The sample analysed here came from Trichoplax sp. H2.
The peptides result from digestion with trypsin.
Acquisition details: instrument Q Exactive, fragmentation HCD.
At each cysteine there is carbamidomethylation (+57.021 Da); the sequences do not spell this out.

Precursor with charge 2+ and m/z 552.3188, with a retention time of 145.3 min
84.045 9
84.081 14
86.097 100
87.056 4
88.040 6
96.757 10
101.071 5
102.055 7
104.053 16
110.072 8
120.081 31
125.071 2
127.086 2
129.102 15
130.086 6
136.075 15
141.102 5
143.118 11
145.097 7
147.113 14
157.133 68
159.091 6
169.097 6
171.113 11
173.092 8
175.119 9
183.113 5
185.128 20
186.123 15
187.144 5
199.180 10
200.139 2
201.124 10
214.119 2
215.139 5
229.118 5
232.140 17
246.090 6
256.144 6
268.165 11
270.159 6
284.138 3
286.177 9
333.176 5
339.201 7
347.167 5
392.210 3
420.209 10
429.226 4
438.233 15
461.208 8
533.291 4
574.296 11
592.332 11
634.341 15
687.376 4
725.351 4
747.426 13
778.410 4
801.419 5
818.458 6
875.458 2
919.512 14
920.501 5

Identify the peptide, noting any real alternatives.
AITAITLSADK - very high, 99%

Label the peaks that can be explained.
{"147.11": "y1", "333.18": "y3", "420.21": "y4", "533.29": "y5", "634.34": "y6", "747.43": "y7", "818.46": "y8", "919.51": "y9", "185.13": "b2", "286.18": "b3", "129.10": "y1-H2O", "130.09": "y1-NH3", "268.17": "b3-H2O", "339.20": "b4-H2O", "157.13": "a2", "145.10": "internal TA-CO", "173.09": "internal TA", "183.11": "internal LS-H2O", "187.14": "internal IT-CO", "201.12": "internal LS", "215.14": "internal IT", "84.08": "imm. K-NH3", "86.10": "imm. L/I", "88.04": "imm. D"}
Likely co-fragmented peptide: IDPWTVSASK, 2+, precursor 552.29. Ions: b2 229.12, y4 392.21, y6 592.33, y7 778.41, y8 875.46